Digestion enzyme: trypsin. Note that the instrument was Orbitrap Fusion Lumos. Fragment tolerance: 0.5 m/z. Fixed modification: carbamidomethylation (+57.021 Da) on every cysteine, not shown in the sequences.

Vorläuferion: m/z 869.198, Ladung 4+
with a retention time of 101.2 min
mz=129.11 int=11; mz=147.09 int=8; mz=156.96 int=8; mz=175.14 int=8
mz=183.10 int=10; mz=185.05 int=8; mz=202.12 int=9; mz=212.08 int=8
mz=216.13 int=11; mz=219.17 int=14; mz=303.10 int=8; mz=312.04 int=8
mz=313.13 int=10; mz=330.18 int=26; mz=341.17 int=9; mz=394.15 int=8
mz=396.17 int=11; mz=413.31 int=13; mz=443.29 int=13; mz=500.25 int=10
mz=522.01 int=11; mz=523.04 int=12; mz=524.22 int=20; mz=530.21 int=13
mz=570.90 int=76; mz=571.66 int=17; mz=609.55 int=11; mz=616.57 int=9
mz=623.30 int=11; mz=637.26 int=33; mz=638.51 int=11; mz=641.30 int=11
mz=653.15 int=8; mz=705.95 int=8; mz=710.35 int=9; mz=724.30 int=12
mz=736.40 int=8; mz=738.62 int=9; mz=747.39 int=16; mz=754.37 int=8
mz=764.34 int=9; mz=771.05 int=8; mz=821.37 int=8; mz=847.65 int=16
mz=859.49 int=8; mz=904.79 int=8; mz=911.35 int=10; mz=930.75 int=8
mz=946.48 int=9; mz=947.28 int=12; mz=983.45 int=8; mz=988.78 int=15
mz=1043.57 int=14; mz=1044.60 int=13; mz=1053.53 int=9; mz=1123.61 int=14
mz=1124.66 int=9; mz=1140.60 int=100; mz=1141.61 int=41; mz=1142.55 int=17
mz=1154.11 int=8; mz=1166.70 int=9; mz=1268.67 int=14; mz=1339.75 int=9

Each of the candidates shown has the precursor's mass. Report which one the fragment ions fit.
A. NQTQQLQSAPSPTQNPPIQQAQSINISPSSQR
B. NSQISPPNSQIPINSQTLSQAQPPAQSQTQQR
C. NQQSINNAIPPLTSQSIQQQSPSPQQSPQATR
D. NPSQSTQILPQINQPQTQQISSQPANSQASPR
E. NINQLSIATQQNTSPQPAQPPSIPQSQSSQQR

B fits best. Matched b and y ions: 3 for A, 19 for B, 6 for C, 5 for D and 5 for E.

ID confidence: 0.99
Explained peaks: 1140.60 is y10, 570.90 is y10++, 1141.61 is y10 iso1, 330.18 is b3, 747.39 is y6, 1043.57 is y9, 1123.61 is y10-NH3, 1268.67 is y11, 443.29 is b4, 530.21 is b5, 413.31 is y3-H2O, 724.30 is b7, 216.13 is y3++, 313.13 is b3-NH3, 1339.75 is y12, 1053.53 is b10, 1124.66 is y10-NH3 iso1, 1166.70 is b11, 946.48 is y8, 202.12 is b2, 175.14 is y1, 983.45 is y18-H2O++, 185.05 is b2-NH3, 821.37 is b8-NH3, 312.04 is b3-H2O, 303.10 is y2